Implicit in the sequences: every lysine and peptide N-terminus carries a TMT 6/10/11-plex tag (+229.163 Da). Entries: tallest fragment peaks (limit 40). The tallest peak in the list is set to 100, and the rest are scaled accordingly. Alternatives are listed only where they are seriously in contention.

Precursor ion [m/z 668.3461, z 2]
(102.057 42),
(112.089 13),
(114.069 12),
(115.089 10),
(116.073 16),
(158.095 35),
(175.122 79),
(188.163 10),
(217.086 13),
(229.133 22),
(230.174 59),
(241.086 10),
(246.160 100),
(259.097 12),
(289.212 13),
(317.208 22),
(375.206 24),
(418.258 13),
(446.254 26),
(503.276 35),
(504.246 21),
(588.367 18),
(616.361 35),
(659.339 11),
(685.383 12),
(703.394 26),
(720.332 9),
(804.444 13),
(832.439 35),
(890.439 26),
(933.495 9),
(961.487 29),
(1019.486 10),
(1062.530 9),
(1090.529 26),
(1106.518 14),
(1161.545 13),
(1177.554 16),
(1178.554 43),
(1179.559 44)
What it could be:
1. SEGLSEEEAR, 0.90
Calculated mass: 1334.6517 Da
Precursor mass error: +19.4 ppm
Intensity explained: 82%
Bond coverage: 9 of 9
Assigned peaks:
imm(E)	102.057
imm(R-NH3)	112.089
y1-NH3+	158.095
y1+	175.122
int SE	217.086
y2-NH3+	229.133
intact tag	230.174
int EE-H2O	241.086
y2+	246.160
int EE	259.097
a1+	289.212
b1+	317.208
y3+	375.206
a2+	418.258
b2+	446.254
b3+	503.276
y4+	504.246
a4+	588.367
b4+	616.361
precursor-H2O++	659.339
b5-H2O+	685.383
b5+	703.394
y6+	720.332
a6+	804.444
b6+	832.439
y8+	890.439
a7+	933.495
b7+	961.487
y9+	1019.486
a8+	1062.530
b8+	1090.529

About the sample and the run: A single TMT-labelled proteomics run of an Erwinia sample, apparently testing acquisition settings (Top10 HCD, isolation width 2, stepped collision energy 45, 60 min gradient). Digestion of the proteins employed trypsin. For these spectra the fragmentation method was HCD.